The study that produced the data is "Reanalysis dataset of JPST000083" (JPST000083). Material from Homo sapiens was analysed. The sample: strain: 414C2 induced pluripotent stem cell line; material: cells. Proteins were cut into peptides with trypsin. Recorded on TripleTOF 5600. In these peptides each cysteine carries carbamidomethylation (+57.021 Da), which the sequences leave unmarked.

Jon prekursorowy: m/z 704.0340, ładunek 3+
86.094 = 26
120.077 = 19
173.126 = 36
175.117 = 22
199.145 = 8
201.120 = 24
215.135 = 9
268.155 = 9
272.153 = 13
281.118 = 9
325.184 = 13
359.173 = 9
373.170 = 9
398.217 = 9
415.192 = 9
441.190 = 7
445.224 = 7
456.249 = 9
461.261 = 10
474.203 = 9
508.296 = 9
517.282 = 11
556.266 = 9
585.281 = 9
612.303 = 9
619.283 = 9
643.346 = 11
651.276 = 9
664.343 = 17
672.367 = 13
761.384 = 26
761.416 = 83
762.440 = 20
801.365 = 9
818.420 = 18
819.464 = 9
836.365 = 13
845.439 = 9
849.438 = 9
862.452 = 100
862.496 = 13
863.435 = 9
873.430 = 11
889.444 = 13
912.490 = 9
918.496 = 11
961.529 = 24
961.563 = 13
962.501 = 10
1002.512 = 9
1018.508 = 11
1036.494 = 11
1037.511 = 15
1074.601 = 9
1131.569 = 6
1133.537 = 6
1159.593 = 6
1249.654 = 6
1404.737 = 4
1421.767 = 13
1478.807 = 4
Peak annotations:
| m/z | ion |
|---|---|
| 175.117 | y1 |
| 517.282 | y4 |
| 664.343 | y5 |
| 761.384 | y6 |
| 862.452 | y7 |
| 961.529 | y8 |
| 1074.601 | y9 |
| 1421.767 | y12 |
| 201.120 | b2 |
| 1036.494 | b10 |
| 1404.737 | y12-NH3 |
| 818.420 | y14-H2O²⁺ |
| 325.184 | b4-H2O |
| 889.444 | b9-H2O |
| 1131.569 | b11-H2O |
| 173.126 | a2 |
| 359.173 | int(PFN) |
| 86.094 | imm. L/I |
Top hit: SIAANMTFAEIVTPFNIDR, fairly high
Modified residues: none
Elemental formula: C94H148N24O29S
Calculated monoisotopic mass: 2109.0565 Da
Share of listed intensity explained: 44%
Bond coverage: 9 of 18
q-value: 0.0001
Source protein: DNA-directed RNA polymerase II subunit RPB1 (POLR2A, P24928)